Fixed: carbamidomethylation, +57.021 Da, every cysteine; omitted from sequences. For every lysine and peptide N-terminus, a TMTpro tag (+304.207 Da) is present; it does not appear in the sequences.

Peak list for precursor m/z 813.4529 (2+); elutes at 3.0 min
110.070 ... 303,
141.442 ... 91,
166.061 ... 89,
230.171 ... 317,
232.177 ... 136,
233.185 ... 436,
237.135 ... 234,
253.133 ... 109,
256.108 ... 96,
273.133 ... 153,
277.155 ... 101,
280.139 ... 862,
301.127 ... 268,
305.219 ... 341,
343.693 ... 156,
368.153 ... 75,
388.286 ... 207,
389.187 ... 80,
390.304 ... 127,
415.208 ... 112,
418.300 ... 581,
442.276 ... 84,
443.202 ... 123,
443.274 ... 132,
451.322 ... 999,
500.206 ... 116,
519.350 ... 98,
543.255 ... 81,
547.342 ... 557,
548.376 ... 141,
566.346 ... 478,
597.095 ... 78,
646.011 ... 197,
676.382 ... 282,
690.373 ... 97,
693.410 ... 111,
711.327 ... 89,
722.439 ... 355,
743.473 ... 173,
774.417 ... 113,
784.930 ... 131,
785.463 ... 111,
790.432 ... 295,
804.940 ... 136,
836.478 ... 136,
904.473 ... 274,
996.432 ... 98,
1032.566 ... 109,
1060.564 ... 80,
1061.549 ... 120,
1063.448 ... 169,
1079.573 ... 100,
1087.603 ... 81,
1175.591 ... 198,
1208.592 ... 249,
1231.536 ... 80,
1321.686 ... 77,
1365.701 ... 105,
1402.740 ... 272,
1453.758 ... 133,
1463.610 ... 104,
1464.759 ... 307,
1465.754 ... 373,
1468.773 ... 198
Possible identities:
* LEENNGVDK | low
* IEENNGVDK | low
Mass alone cannot separate the I and L versions.
Ion assignments, assuming the first:
110.070 ... 303 "?",
141.442 ... 91 "?",
166.061 ... 89 "?",
230.171 ... 317 "?",
232.177 ... 136 "?",
233.185 ... 436 "?",
237.135 ... 234 "?",
253.133 ... 109 "?",
256.108 ... 96 "?",
273.133 ... 153 "?",
277.155 ... 101 "?",
280.139 ... 862 "?",
301.127 ... 268 "?",
305.219 ... 341 "?",
343.693 ... 156 "?",
368.153 ... 75 "?",
388.286 ... 207 "?",
389.187 ... 80 "?",
390.304 ... 127 "a1",
415.208 ... 112 "?",
418.300 ... 581 "b1",
442.276 ... 84 "?",
443.202 ... 123 "?",
443.274 ... 132 "?",
451.322 ... 999 "y1",
500.206 ... 116 "?",
519.350 ... 98 "a2",
543.255 ... 81 "?",
547.342 ... 557 "b2",
548.376 ... 141 "?",
566.346 ... 478 "y2",
597.095 ... 78 "?",
646.011 ... 197 "?",
676.382 ... 282 "b3",
690.373 ... 97 "?",
693.410 ... 111 "?",
711.327 ... 89 "?",
722.439 ... 355 "y4",
743.473 ... 173 "?",
774.417 ... 113 "?",
784.930 ... 131 "?",
785.463 ... 111 "?",
790.432 ... 295 "b4",
804.940 ... 136 "p-NH3^2",
836.478 ... 136 "y5",
904.473 ... 274 "b5",
996.432 ... 98 "?",
1032.566 ... 109 "a7",
1060.564 ... 80 "b7",
1061.549 ... 120 "y7-H2O",
1063.448 ... 169 "?",
1079.573 ... 100 "y7",
1087.603 ... 81 "?",
1175.591 ... 198 "b8",
1208.592 ... 249 "?",
1231.536 ... 80 "?",
1321.686 ... 77 "?",
1365.701 ... 105 "?",
1402.740 ... 272 "?",
1453.758 ... 133 "?",
1463.610 ... 104 "?",
1464.759 ... 307 "?",
1465.754 ... 373 "?",
1468.773 ... 198 "?"

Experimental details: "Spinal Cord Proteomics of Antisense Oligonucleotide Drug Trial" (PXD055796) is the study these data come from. Organism: Homo sapiens. Conditions of this sample: run type: fraction series; material: spinal cord tissue; extract: high-pH reversed-phase peptide fraction; fraction: 54. Digested with trypsin. The mass spectrometer used was Orbitrap Astral, with HCD as the fragmentation method.